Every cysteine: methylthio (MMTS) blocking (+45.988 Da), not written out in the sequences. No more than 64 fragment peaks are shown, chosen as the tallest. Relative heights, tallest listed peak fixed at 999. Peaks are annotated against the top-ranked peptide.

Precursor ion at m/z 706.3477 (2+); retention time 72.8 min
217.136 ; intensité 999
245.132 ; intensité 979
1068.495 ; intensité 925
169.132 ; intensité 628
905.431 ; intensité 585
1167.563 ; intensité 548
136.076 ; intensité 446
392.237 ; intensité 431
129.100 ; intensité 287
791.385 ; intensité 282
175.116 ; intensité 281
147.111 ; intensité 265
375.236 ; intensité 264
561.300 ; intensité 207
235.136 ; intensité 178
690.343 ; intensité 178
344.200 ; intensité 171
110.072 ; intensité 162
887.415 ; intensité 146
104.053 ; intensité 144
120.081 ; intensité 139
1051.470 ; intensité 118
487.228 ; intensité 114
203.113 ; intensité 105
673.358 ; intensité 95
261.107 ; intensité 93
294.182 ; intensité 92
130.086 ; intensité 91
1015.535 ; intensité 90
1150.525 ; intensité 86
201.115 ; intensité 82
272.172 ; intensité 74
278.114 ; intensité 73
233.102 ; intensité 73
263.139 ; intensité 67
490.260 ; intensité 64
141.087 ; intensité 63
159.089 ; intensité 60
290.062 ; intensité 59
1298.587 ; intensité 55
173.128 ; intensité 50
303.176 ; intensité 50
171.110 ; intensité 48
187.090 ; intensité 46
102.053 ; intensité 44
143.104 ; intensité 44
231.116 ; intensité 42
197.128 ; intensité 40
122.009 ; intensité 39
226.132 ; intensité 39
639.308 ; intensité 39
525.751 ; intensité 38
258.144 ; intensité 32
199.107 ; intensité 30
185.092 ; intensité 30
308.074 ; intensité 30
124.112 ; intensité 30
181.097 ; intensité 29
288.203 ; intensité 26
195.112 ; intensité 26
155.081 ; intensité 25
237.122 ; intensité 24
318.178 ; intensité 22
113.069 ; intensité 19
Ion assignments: 175.116 is y1 +R, 288.203 is y2 +I, 375.236 is y3 +S, 490.260 is y4 +D, 561.300 is y5 +A, 690.343 is y6 +E, 791.385 is y7 +T, 905.431 is y8 +N, 1068.495 is y9 +Y, 1167.563 is y10 +V, 1298.587 is y11 +M, 245.132 is b2 +LM, 344.200 is b3 +V, 887.415 is y8-H2O, 1051.470 is y9-NH3, 525.751 is y9-H2O^2+, 1150.525 is y10-NH3, 217.136 is a2, 231.116 is internal MV, 263.139 is internal VY, 278.114 is internal YN, 104.053 is imm. M, 136.076 is imm. Y
Leading candidate: LMVYNTEADSIR
How sure: 0.99
Modifications: none
Formula: C60H98N16O21S
Calculated monoisotopic mass: 1410.6813 Da
Precursor mass error: -0.3 ppm
Matched intensity: 63%
Cleavages seen: 11 of 11
Neutral mass: 1410.681 Da
Residues the ladder does not order: none

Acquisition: The analysed material came from Gallus gallus. Recorded for this sample: strain: specific-pathogen-free White Leghorn; material: spleen; time: 4 days post-infection. Enzymatic digestion was performed using trypsin. Measurements were performed with Q Exactive as the instrument.